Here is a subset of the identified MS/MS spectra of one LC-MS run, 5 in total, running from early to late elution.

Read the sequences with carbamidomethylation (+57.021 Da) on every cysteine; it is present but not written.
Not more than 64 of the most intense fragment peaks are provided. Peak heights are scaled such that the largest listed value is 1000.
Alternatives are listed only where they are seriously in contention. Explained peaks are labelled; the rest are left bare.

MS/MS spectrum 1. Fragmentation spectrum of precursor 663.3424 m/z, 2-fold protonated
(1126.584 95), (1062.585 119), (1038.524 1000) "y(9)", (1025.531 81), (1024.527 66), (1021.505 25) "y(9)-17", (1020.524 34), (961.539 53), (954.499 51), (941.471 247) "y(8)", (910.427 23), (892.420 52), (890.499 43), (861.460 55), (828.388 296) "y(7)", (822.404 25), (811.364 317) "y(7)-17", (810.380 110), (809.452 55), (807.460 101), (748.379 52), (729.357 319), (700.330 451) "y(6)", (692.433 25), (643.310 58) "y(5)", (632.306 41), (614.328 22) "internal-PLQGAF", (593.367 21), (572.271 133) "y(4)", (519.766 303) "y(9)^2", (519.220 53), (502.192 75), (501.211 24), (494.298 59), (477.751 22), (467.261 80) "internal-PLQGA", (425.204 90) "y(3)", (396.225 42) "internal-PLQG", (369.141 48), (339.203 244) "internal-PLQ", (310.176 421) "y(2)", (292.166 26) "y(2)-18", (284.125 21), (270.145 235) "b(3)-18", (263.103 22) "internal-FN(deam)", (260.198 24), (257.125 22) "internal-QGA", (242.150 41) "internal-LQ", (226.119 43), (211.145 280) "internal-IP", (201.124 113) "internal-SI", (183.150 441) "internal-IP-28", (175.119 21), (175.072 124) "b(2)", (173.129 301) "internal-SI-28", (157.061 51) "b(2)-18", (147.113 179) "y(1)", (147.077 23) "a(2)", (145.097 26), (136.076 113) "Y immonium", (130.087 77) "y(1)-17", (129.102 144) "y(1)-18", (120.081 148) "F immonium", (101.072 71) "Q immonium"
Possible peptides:
  SSIPLQGAFN(deam)YK, near certain
Precursor error: +3.0 ppm | Neutral mass: 1324.670 Da

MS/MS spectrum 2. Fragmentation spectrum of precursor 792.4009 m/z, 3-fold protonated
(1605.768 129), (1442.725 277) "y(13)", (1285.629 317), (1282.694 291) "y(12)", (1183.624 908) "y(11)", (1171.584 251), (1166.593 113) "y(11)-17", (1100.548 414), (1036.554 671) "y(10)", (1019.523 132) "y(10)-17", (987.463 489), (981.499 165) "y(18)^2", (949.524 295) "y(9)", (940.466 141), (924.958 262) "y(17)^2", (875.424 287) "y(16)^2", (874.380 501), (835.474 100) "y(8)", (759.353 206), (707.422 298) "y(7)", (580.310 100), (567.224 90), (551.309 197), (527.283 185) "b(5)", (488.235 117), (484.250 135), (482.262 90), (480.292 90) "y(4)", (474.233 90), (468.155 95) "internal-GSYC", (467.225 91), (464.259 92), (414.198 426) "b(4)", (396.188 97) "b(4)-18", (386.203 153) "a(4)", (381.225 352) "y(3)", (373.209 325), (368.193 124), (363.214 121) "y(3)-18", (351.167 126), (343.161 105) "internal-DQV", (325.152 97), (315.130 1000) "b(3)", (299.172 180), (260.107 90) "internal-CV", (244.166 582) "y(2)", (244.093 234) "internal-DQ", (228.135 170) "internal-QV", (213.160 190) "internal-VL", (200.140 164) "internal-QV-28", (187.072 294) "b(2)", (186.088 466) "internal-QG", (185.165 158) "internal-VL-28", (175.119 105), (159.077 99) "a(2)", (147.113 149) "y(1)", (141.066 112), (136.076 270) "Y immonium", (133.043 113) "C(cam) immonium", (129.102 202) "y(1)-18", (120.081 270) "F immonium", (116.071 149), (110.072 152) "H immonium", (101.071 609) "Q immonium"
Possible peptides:
  ADQVLVGSYCVFSNQGGLVHPK, near certain
Precursor error: +2.9 ppm | Neutral mass: 2374.181 Da

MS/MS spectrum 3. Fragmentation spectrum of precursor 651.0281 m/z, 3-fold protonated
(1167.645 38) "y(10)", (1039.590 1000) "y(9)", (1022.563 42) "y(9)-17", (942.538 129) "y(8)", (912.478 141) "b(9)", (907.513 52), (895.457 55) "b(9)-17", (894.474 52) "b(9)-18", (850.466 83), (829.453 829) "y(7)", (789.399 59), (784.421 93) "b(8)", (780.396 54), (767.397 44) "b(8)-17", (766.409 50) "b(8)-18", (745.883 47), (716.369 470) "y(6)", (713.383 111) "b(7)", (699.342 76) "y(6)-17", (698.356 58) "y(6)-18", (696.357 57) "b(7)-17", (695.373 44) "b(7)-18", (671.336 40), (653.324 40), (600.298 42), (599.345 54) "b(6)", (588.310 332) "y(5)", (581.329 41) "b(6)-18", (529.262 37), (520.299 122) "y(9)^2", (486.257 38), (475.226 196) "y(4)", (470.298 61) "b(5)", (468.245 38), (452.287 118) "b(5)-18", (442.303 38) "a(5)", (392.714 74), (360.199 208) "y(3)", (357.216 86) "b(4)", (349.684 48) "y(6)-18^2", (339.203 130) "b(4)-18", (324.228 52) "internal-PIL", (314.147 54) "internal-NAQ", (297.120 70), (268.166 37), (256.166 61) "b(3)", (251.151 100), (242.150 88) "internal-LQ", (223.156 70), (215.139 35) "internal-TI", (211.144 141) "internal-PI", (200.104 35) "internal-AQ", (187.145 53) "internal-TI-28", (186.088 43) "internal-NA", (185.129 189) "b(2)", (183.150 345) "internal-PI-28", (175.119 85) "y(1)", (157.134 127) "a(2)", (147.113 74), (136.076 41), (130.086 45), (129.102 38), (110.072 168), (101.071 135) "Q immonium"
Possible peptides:
  IAATIENAQPILQIDNAR, near certain
Precursor error: +4.6 ppm | Neutral mass: 1950.062 Da

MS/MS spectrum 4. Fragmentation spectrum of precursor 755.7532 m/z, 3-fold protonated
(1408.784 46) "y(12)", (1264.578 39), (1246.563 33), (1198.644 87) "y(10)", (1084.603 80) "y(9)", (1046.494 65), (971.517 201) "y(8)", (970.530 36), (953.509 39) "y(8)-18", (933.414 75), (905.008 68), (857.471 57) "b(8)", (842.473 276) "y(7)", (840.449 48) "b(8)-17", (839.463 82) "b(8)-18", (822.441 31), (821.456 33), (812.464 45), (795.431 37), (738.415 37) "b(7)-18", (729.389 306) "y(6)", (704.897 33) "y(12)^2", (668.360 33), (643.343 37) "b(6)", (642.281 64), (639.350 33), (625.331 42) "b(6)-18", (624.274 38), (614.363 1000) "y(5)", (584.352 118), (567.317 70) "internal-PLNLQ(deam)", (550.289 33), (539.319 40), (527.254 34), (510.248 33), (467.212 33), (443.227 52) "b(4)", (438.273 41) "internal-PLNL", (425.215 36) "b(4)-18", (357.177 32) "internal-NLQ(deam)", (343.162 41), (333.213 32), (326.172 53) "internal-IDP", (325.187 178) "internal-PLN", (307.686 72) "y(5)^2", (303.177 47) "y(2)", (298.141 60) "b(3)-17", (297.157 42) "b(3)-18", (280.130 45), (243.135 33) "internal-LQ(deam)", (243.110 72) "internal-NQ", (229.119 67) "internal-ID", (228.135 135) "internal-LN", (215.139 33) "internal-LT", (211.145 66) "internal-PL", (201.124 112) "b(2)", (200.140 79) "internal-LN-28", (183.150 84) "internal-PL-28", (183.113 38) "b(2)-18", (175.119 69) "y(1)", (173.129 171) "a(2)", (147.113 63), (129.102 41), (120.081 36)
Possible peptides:
  TVNQSLLTPLNLQ(deam)IDPTIQR, near certain
Precursor error: +0.1 ppm | Neutral mass: 2264.238 Da

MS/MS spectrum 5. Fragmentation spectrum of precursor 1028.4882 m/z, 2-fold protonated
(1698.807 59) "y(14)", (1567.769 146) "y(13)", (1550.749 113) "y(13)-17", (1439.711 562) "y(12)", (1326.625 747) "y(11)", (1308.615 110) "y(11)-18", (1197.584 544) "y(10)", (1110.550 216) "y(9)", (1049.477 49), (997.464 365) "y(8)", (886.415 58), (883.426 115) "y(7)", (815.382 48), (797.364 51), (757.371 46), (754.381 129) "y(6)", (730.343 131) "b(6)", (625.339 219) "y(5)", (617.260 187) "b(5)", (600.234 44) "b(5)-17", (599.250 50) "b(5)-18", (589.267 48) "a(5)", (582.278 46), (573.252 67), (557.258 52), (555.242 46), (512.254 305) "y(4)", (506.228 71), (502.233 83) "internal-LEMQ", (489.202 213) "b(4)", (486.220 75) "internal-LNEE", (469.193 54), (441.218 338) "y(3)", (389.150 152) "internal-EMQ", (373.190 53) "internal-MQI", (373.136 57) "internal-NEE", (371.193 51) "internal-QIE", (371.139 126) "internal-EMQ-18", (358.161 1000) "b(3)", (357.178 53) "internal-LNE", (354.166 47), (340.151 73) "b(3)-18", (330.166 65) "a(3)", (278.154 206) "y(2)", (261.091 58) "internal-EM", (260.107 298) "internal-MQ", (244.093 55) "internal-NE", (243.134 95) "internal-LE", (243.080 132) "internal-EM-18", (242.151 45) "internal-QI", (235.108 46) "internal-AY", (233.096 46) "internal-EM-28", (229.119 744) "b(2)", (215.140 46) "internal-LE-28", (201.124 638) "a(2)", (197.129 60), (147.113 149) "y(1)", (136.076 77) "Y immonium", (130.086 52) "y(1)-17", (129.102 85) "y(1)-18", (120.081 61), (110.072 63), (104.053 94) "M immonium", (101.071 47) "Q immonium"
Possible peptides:
  DLEMQIESLNEELAYMK, near certain
Precursor error: +3.8 ppm | Neutral mass: 2054.962 Da

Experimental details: This one is from Homo sapiens. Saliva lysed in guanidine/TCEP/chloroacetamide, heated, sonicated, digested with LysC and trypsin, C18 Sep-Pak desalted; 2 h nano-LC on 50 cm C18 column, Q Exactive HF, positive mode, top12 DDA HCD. Sample details: material: stimulated saliva; extract: LysC and trypsin digest; method: nano-LC C18 reversed phase, Q Exactive HF, top12 DDA HCD. The method of fragmentation was HCD.